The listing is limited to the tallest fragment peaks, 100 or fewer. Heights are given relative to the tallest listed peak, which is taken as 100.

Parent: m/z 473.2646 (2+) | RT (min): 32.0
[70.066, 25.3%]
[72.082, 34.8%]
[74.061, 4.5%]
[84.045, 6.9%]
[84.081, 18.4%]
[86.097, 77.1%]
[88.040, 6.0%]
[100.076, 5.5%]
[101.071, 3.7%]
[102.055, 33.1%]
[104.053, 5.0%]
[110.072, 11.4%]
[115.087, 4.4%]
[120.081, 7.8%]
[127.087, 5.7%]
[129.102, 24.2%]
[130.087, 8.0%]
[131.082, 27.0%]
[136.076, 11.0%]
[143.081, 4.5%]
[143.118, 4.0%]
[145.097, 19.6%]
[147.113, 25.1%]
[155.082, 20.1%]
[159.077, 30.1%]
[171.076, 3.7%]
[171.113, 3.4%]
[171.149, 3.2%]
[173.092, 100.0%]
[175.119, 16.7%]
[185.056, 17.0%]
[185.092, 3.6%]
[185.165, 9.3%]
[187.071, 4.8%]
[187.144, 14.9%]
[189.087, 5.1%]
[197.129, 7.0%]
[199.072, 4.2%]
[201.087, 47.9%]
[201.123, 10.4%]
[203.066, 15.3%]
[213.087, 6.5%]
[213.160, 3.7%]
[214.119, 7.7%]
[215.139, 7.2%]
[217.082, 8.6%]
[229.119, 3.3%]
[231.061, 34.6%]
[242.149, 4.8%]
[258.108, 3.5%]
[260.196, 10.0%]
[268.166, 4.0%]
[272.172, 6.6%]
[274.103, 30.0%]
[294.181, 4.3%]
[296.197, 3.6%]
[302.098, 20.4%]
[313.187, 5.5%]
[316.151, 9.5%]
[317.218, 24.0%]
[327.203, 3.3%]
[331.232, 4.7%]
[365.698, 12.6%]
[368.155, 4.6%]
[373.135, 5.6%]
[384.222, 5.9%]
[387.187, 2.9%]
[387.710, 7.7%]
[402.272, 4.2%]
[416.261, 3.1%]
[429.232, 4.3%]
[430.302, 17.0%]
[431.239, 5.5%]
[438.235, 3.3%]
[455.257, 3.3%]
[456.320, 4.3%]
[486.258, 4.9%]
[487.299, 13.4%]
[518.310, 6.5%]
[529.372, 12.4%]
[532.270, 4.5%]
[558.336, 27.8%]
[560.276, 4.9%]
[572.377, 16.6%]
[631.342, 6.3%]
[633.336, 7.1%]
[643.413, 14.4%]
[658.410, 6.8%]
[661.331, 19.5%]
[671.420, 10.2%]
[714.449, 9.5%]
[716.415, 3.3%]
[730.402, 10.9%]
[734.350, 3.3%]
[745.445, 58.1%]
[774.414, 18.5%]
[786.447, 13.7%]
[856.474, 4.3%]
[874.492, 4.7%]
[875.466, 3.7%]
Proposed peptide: AESEVIGLK
Assignment confidence: 0.99
PTMs: none
Elemental formula: C41H72N10O15
Precursor mass error: -3.4 ppm
Explained intensity: 42%
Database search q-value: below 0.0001
Species: Paracoccus denitrificans
Peak annotations:
m/z 72.082: imm V
m/z 84.045: imm E-H2O
m/z 84.081: imm K-NH3
m/z 86.097: imm L/I
m/z 102.055: imm E
m/z 129.102: y1-H2O+
m/z 130.087: y1-NH3+
m/z 147.113: y1+
m/z 173.092: a2+
m/z 201.087: b2+
m/z 260.196: y2+
m/z 316.151: internal SEV
m/z 317.218: y3+
m/z 429.232: y8-NH3++
m/z 430.302: y4+
m/z 529.372: y5+
m/z 658.410: y6+
m/z 745.445: y7+
m/z 856.474: y8-H2O+
m/z 874.492: y8+

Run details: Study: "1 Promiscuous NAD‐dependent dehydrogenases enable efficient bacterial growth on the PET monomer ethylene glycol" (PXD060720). This sample is of Paracoccus denitrificans SD1 origin. Sample details: material: cells. enzyme=trypsin. Spectra were recorded on Orbitrap Exploris 480 using HCD fragmentation.